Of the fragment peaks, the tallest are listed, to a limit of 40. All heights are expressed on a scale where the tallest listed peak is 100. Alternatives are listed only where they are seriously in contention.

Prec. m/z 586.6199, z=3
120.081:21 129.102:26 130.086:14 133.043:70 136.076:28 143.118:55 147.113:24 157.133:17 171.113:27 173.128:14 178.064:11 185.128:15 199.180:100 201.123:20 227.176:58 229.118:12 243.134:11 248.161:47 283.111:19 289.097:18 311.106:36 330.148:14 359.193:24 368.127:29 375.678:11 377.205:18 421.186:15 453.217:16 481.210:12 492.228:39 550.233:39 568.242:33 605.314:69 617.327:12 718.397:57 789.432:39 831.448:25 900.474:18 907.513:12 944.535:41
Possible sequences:
* M[Oxidation]YGISLC[Carbamidomethyl]QAILDETK (confidence 0.99)
Elemental formula: C75H124N18O26S2
Theoretical neutral mass: 1756.8376 Da
Precursor mass error: +0.2 ppm
Backbone bonds with an ion: 11 of 14
Protein: Annexin A1 (ANXA1, P04083)
Measured neutral mass: 1756.838 Da
Annotation:
ion	m/z
y1	147.113
y2	248.161
y3	377.205
y4	492.228
y5	605.314
y6	718.397
y7	789.432
b2	311.106
b3	368.127
b4	481.210
b5	568.242
y1-H2O	129.102
y1-NH3	130.086
y3-H2O	359.193
y8-NH3	900.474
b5-H2O	550.233
b6-CH4SO	617.327
a2	283.111
a4	453.217
GI-CO internal	143.118
AI-CO internal	157.133
GI internal	171.113
IS-CO internal	173.128
AI internal	185.128
IL-CO internal	199.180
IS internal	201.123
IL internal	227.176
LD internal	229.118
C[Carbamidomethyl]Q internal	289.097
Imm-C(cam)	133.043
Imm-Y	136.076

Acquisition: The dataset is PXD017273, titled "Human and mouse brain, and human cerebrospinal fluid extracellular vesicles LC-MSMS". Organisms in this study: Homo sapiens and Mus musculus. Conditions of this sample: material: cerebrospinal fluid extracellular vesicles; extract: phosphatidylserine affinity capture (MagCapture), in-gel digestion. Cleavage enzyme: trypsin. The measurements used Q Exactive HF as the mass spectrometer and HCD for fragmentation.